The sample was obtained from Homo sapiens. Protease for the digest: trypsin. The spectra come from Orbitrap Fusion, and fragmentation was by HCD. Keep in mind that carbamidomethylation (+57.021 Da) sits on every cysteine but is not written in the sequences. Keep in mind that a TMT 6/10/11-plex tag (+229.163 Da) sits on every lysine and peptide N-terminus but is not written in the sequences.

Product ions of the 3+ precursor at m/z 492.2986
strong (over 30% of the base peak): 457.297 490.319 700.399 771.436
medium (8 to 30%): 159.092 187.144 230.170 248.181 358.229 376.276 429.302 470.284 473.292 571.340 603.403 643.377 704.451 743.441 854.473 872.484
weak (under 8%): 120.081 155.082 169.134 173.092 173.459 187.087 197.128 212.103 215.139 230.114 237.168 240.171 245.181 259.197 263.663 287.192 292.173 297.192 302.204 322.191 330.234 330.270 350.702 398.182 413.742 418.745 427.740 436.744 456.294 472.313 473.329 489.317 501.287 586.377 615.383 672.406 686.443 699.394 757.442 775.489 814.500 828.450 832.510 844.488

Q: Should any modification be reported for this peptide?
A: No, none to report.

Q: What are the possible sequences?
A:
1. GAVWGATLNK (confidence 0.99)

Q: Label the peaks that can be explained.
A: {"376.276": "y1", "490.319": "y2", "603.403": "y3", "302.204": "y3^2+", "704.451": "y4", "775.489": "y5", "832.510": "y6", "287.192": "b1", "358.229": "b2", "457.297": "b3", "643.377": "b4", "700.399": "b5", "771.436": "b6", "872.484": "b7", "473.292": "y2-NH3", "586.377": "y3-NH3", "686.443": "y4-H2O", "814.500": "y6-H2O", "501.287": "y7-NH3^2+", "854.473": "b7-H2O", "259.197": "a1", "330.234": "a2", "429.302": "a3", "615.383": "a4", "672.406": "a5", "743.441": "a6", "844.488": "a7", "155.082": "int. AT-H2O", "173.092": "int. AT", "187.144": "int. TL-CO", "197.128": "int. TL-H2O", "212.103": "int. GAT-H2O", "215.139": "int. TL", "230.114": "int. GAT", "159.092": "immonium W", "230.170": "intact tag"}